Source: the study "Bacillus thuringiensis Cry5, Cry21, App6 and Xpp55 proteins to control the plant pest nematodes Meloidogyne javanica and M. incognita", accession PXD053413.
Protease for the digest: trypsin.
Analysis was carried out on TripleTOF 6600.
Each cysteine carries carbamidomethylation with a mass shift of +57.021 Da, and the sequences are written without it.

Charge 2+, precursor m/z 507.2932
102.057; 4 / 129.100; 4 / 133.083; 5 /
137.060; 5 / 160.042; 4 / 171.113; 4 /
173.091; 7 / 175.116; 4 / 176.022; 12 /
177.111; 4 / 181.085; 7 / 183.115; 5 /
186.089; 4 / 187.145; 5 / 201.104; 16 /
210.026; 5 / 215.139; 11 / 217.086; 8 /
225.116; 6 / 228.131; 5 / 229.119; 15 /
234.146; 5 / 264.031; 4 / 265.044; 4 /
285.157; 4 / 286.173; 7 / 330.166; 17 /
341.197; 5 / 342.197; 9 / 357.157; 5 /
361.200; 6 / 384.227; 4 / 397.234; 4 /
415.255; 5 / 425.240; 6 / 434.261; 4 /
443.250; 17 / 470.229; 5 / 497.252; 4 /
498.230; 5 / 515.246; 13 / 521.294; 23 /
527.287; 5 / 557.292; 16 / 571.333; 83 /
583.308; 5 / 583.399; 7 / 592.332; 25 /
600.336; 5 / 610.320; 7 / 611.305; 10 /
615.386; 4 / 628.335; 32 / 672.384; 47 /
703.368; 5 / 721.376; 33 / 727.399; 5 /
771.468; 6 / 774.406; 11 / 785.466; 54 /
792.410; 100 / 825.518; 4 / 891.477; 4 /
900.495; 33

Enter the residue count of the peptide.
8 residues.

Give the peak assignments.
y1 = 175.116, b2 = 229.119, y4(2+) = 286.173, internal DIT = 330.166, b3 = 342.197, y2 = 361.200, y6-H2O(2+) = 384.227, a4 = 415.255, b4-H2O = 425.240, b4 = 443.250, y4 = 571.333, y5 = 672.384, y6 = 785.466, y7 = 900.495

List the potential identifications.
LDITPIWR - 99%

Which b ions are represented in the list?
b2, b3 and b4.

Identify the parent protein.
Menaquinol:cytochrome c reductase cytochrome b subunit (qcrB, A0A9X6KP06), residues 13 to 20.

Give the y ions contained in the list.
y1, y2, y4, y5, y6 and y7.

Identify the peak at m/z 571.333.
At m/z 571.333: y4, corresponding to the last 4 residues (PIWR), charge 1+.